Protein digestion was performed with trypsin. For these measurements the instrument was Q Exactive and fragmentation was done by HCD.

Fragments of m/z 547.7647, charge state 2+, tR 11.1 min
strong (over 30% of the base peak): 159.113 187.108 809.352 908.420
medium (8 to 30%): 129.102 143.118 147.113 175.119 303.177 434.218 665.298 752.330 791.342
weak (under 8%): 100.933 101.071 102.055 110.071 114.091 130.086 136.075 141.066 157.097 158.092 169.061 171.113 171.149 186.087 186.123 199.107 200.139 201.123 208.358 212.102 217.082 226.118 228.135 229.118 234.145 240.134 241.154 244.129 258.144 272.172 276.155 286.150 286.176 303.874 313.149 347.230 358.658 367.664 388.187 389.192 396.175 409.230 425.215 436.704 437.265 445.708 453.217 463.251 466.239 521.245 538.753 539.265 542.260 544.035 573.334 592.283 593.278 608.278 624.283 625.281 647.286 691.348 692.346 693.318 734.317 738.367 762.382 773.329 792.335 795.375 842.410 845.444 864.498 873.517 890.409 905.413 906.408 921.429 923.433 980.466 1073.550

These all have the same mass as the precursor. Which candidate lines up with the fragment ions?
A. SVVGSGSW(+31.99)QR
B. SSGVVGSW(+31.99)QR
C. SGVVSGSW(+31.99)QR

Choice A (SVVGSGSW(+31.99)QR).

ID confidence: 90%
Peak identities:
y1: 175.119
y2: 303.177
y3: 521.245
y4: 608.278
y5: 665.298
y6: 752.330
y7: 809.352
y8: 908.420
b2: 187.108
b3: 286.176
y1-NH3: 158.092
y2-NH3: 286.150
y5-H2O: 647.286
y6-H2O: 734.317
y6-H2O²⁺: 367.664
y7-H2O: 791.342
y7-H2O²⁺: 396.175
y8-H2O: 890.409
y8-H2O²⁺: 445.708
a2: 159.113
prec-H2O²⁺: 538.753
int VG-CO: 129.102
int VG: 157.097
int VGS-H2O: 226.118
int VGS: 244.129
Imm-Q: 101.071